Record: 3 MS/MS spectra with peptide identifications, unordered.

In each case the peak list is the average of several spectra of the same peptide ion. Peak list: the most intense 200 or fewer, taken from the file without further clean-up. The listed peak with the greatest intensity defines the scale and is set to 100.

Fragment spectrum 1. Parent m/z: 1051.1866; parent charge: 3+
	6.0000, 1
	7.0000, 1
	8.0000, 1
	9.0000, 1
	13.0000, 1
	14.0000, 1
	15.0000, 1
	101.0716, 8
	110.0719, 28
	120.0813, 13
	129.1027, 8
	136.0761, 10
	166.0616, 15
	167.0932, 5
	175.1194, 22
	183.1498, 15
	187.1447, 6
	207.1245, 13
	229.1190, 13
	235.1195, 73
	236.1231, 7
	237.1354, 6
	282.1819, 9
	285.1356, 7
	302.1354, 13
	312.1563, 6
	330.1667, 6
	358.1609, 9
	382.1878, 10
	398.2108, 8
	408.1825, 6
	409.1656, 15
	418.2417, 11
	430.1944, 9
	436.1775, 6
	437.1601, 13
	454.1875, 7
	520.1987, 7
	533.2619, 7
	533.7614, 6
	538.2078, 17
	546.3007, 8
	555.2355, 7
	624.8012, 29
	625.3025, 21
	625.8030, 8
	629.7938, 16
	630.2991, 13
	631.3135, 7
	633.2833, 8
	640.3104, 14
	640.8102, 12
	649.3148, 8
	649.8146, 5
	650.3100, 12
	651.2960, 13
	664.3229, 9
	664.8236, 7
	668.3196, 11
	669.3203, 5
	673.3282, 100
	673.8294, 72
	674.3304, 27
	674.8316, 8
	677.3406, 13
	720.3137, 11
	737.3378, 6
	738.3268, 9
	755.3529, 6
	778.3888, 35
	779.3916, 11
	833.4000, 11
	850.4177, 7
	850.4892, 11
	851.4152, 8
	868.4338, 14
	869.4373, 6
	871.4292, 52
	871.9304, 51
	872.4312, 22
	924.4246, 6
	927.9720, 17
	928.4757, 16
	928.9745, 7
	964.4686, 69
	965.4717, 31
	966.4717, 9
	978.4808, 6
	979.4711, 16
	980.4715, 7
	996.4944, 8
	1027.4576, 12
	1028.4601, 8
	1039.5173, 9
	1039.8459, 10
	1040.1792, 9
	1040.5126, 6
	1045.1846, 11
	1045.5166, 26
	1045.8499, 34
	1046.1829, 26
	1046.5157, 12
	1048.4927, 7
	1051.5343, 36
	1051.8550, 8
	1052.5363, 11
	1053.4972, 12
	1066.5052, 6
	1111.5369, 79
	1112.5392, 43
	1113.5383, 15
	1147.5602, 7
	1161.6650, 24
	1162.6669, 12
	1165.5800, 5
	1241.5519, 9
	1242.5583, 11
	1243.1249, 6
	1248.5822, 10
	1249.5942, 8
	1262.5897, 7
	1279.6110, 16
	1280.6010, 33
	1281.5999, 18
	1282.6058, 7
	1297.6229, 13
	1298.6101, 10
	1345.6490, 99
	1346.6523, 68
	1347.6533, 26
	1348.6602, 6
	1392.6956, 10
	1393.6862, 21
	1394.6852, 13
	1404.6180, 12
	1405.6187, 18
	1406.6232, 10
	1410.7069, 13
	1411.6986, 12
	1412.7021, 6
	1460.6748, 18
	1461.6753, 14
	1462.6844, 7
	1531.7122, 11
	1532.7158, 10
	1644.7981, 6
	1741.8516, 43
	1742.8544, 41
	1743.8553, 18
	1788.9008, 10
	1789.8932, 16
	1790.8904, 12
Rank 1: QMGHTLSLQSVDIPLADPHFWTMQGSVR (high, 99%)
Peak identities:
175.1194 y(1)
418.2417 y(4)
546.3007 y(5)
677.3406 y(6)
778.3888 y(7)
964.4686 y(8)
1111.5369 y(9)
624.8012 y(10) 2+
1345.6490 y(11)
673.3282 y(11) 2+
1460.6748 y(12)
1531.7122 y(13)
1644.7981 y(14)
1741.8516 y(15)
871.4292 y(15) 2+
927.9720 y(16) 2+
454.1875 b(4)
555.2355 b(5)
668.3196 b(6)
755.3529 b(7)
868.4338 b(8)
996.4944 b(9)
1297.6229 b(12)
649.3148 b(12) 2+
1410.7069 b(13)
330.1667 y(6)-H2O 2+
664.3229 y(11)-H2O 2+
436.1775 b(4)-H2O
437.1601 b(4)-NH3
538.2078 b(5)-NH3
650.3100 b(6)-H2O
651.2960 b(6)-NH3
737.3378 b(7)-H2O
738.3268 b(7)-NH3
850.4177 b(8)-H2O
851.4152 b(8)-NH3
978.4808 b(9)-H2O
979.4711 b(9)-NH3
1066.5052 b(10)-NH3
533.2619 b(10)-H2O 2+
1279.6110 b(12)-H2O
1280.6010 b(12)-NH3
640.3104 b(12)-H2O 2+
1392.6956 b(13)-H2O
1393.6862 b(13)-NH3
1788.9008 b(17)-H2O
1789.8932 b(17)-NH3
101.0716 a(1)
1045.1846 precursor-H2O 3+
1045.5166 precursor-NH3 3+
207.1245 internal PH-CO
229.1190 internal DI
235.1195 internal PH
282.1819 internal PLA
285.1356 internal HF
302.1354 internal SVD
382.1878 internal PHF
430.1944 internal QSVD
631.3135 internal PLADPH
669.3203 internal PHFWT
110.0719 imm H
120.0813 imm F
236.1231 internal PH M+1
533.7614 b(10)-H2O 2+ M+1
625.3025 y(10) 2+ M+1
625.8030 y(10) 2+ M+2
640.8102 b(12)-H2O 2+ M+1
649.8146 b(12) 2+ M+1
664.8236 y(11)-H2O 2+ M+1
673.8294 y(11) 2+ M+1
674.3304 y(11) 2+ M+2
674.8316 y(11) 2+ M+3
779.3916 y(7) M+1
869.4373 b(8) M+1
871.9304 y(15) 2+ M+1
872.4312 y(15) 2+ M+2
928.4757 y(16) 2+ M+1
928.9745 y(16) 2+ M+2
965.4717 y(8) M+1
966.4717 y(8) M+2
980.4715 b(9)-NH3 M+1
1045.8499 precursor-NH3 3+ M+1
1046.1829 precursor-NH3 3+ M+2
1046.5157 precursor-NH3 3+ M+3
1112.5392 y(9) M+1
1113.5383 y(9) M+2
1281.5999 b(12)-NH3 M+1
1282.6058 b(12)-NH3 M+2
1298.6101 b(12) M+1
1346.6523 y(11) M+1
1347.6533 y(11) M+2
1348.6602 y(11) M+3
1394.6852 b(13)-NH3 M+1
1411.6986 b(13) M+1
1412.7021 b(13) M+2
1461.6753 y(12) M+1
1462.6844 y(12) M+2
1532.7158 y(13) M+1
1742.8544 y(15) M+1
1743.8553 y(15) M+2
1790.8904 b(17)-NH3 M+1

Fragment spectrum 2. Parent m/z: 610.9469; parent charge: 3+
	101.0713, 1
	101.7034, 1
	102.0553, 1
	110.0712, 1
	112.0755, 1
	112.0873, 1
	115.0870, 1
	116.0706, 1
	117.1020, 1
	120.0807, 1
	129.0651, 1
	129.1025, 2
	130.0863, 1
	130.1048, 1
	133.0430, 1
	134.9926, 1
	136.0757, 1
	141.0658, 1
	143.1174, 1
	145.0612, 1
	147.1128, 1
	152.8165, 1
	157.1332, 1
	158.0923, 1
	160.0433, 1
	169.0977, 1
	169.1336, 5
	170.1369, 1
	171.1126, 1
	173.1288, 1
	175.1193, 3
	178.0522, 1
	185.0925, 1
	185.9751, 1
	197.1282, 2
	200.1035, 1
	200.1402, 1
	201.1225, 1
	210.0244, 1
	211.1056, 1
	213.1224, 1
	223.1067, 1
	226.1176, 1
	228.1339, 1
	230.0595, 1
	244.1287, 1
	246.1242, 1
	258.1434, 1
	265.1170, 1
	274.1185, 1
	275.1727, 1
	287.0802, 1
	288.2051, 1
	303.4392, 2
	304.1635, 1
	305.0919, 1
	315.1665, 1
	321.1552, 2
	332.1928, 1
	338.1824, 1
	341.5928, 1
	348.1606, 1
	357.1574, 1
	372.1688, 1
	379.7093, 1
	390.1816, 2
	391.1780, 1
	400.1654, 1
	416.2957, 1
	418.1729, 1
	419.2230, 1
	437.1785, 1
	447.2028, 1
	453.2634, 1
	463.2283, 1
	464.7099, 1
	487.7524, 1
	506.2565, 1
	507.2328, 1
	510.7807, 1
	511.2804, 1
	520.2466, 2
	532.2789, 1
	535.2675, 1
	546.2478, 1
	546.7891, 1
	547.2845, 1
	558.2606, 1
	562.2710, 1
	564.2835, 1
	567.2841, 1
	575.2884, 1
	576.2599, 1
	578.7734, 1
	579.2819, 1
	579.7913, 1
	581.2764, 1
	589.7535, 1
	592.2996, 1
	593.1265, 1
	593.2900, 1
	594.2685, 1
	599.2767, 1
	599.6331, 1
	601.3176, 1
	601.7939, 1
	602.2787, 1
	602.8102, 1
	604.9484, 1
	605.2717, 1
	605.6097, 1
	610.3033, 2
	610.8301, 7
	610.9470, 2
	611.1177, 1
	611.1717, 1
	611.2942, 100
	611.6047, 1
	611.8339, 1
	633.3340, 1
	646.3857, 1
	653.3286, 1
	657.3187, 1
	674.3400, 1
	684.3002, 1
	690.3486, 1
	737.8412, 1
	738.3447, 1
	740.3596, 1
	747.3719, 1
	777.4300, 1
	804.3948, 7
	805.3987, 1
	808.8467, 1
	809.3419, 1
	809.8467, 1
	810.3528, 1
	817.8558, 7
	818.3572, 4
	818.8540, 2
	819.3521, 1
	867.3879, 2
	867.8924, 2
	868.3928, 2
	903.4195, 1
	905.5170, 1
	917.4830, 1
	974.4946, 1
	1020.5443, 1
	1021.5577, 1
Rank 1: PVC(cam)SRPAC(cam)YSFSSGQK (high, 99%)
Peak identities:
147.1128 y(1)
275.1727 y(2)
332.1928 y(3)
419.2230 y(4)
506.2565 y(5)
653.3286 y(6)
740.3596 y(7)
903.4195 y(8)
737.8412 y(13) 2+
817.8558 y(14) 2+
867.3879 y(15) 2+
197.1282 b(2)
357.1574 b(3)
464.7099 b(8) 2+
589.7535 b(10) 2+
129.1025 y(1)-H2O
130.0863 y(1)-NH3
258.1434 y(2)-NH3
315.1665 y(3)-NH3
808.8467 y(14)-H2O 2+
809.3419 y(14)-NH3 2+
169.1336 a(2)
604.9484 precursor-H2O 3+
605.2717 precursor-NH3 3+
610.9470 precursor 3+
101.0713 imm Q
112.0873 imm R-NH3
120.0807 imm F
133.0430 imm C(cam)
136.0757 imm Y
130.1048 y(1)-H2O M+1
170.1369 a(2) M+1
605.6097 precursor-NH3 3+ M+1
738.3447 y(13) 2+ M+1
809.8467 y(14)-NH3 2+ M+1
810.3528 y(14)-NH3 2+ M+2
818.3572 y(14) 2+ M+1
818.8540 y(14) 2+ M+2
819.3521 y(14) 2+ M+3
867.8924 y(15) 2+ M+1
868.3928 y(15) 2+ M+2

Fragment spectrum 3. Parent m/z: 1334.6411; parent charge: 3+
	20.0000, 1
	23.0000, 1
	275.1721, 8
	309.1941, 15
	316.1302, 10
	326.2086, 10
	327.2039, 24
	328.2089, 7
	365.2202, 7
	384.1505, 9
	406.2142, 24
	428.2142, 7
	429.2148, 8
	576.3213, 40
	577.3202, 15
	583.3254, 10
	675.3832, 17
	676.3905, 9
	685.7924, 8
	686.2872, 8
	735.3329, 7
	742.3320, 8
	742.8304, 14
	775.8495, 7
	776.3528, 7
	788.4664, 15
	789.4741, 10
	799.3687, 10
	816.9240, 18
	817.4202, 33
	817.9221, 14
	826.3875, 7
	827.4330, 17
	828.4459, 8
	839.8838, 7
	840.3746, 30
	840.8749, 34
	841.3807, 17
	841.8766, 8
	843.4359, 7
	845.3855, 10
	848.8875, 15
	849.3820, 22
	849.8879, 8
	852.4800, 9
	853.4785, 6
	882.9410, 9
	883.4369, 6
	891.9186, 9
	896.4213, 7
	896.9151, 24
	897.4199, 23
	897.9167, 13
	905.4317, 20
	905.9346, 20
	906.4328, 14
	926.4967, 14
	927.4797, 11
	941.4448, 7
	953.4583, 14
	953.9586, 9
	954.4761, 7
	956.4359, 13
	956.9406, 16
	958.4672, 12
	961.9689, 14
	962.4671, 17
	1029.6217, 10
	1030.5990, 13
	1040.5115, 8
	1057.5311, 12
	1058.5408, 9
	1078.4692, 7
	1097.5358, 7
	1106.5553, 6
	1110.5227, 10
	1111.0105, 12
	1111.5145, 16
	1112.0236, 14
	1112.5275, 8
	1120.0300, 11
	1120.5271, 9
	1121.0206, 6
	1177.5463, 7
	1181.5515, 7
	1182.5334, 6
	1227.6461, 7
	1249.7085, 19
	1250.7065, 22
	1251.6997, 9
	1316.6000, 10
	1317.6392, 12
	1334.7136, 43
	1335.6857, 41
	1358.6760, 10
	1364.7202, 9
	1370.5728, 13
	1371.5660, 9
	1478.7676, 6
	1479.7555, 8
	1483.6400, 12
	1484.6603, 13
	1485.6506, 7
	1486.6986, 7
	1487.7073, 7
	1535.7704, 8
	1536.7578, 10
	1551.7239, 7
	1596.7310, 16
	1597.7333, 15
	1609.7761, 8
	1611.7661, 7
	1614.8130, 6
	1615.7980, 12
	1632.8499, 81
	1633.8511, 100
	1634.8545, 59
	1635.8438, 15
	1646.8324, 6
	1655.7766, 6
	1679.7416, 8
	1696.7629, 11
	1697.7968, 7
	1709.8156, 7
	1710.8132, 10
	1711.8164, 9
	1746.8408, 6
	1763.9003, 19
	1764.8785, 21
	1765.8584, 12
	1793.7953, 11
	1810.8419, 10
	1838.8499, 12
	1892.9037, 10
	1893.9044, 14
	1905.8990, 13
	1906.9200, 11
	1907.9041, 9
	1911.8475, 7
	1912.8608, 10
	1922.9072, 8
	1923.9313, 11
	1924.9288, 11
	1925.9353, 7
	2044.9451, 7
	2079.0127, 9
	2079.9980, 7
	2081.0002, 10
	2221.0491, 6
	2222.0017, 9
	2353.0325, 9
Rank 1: QVVPDYEHLHDAYELLWEMPGN(deam)DGYLQLVGIMQK (high, 99%)
Peak identities:
275.1721 y(2)
406.2142 y(3)
576.3213 y(5)
675.3832 y(6)
788.4664 y(7)
1029.6217 y(9)
1249.7085 y(11)
1364.7202 y(12)
1479.7555 y(13)
1536.7578 y(14)
1633.8511 y(15)
817.4202 y(15) 2+
1764.8785 y(16)
882.9410 y(16) 2+
1893.9044 y(17)
1040.5115 y(18) 2+
327.2039 b(3)
1696.7629 b(14)
848.8875 b(14) 2+
905.4317 b(15) 2+
1922.9072 b(16)
961.9689 b(16) 2+
1615.7980 y(15)-H2O
1746.8408 y(16)-H2O
309.1941 b(3)-H2O
1316.6000 b(11)-NH3
775.8495 b(13)-NH3 2+
1679.7416 b(14)-NH3
839.8838 b(14)-H2O 2+
840.3746 b(14)-NH3 2+
896.4213 b(15)-H2O 2+
896.9151 b(15)-NH3 2+
1905.8990 b(16)-NH3
953.4583 b(16)-NH3 2+
2221.0491 b(18)-NH3
1110.5227 b(18)-H2O 2+
1111.0105 b(18)-NH3 2+
1655.7766 b(28)-NH3 2+
316.1302 internal WE
429.2148 internal LWE
328.2089 b(3) M+1
577.3202 y(5) M+1
676.3905 y(6) M+1
776.3528 b(13)-NH3 2+ M+1
789.4741 y(7) M+1
817.9221 y(15) 2+ M+1
840.8749 b(14)-NH3 2+ M+1
841.3807 b(14)-NH3 2+ M+2
841.8766 b(14)-NH3 2+ M+3
849.3820 b(14) 2+ M+1
849.8879 b(14) 2+ M+2
883.4369 y(16) 2+ M+1
897.4199 b(15)-NH3 2+ M+1
897.9167 b(15)-NH3 2+ M+2
905.9346 b(15) 2+ M+1
906.4328 b(15) 2+ M+2
953.9586 b(16)-NH3 2+ M+1
954.4761 b(16)-NH3 2+ M+2
962.4671 b(16) 2+ M+1
1111.5145 b(18)-NH3 2+ M+1
1112.0236 b(18)-NH3 2+ M+2
1112.5275 b(18)-NH3 2+ M+3
1250.7065 y(11) M+1
1251.6997 y(11) M+2
1634.8545 y(15) M+1
1635.8438 y(15) M+2
1765.8584 y(16) M+1
1906.9200 b(16)-NH3 M+1
1907.9041 b(16)-NH3 M+2
1923.9313 b(16) M+1
1924.9288 b(16) M+2
1925.9353 b(16) M+3

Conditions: The material is from Escherichia coli. Peptides were fragmented with HCD.